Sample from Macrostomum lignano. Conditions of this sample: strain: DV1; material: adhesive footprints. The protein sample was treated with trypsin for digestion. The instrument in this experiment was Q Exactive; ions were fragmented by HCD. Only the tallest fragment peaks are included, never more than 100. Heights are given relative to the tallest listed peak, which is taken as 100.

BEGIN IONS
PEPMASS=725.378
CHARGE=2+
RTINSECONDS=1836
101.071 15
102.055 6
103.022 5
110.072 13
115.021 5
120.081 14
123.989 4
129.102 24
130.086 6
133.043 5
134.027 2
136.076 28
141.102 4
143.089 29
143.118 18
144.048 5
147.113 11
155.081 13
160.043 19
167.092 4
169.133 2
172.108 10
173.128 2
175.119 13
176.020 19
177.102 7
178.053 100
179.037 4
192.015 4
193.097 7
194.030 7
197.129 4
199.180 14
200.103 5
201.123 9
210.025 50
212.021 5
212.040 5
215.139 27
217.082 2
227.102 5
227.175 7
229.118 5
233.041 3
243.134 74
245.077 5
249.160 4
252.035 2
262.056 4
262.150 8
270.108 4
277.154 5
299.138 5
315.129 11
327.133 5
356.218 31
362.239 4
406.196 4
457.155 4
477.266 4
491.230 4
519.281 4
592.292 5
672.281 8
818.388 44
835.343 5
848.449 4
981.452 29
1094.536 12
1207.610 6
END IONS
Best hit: LEIIYPEDDSKK
Confidence: firm
Competing matches: none
Bonds covered: 8 of 11
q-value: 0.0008
Order not fixed by the main ion series: L1-E2, P6-E7, S10-K11
Peak assignments:
m/z 102.055: imm E
m/z 129.102: y1-H2O+
m/z 130.086: y1-NH3+
m/z 136.076: imm Y
m/z 147.113: y1+
m/z 215.139: a2+
m/z 243.134: b2+
m/z 356.218: b3+
m/z 362.239: y3+
m/z 457.155: PEDD internal
m/z 477.266: y4+
m/z 491.230: y8++
m/z 519.281: EIIY internal
m/z 592.292: y5+
m/z 672.281: PEDDSK internal
m/z 818.388: y7+
m/z 981.452: y8+
m/z 1094.536: y9+
m/z 1207.610: y10+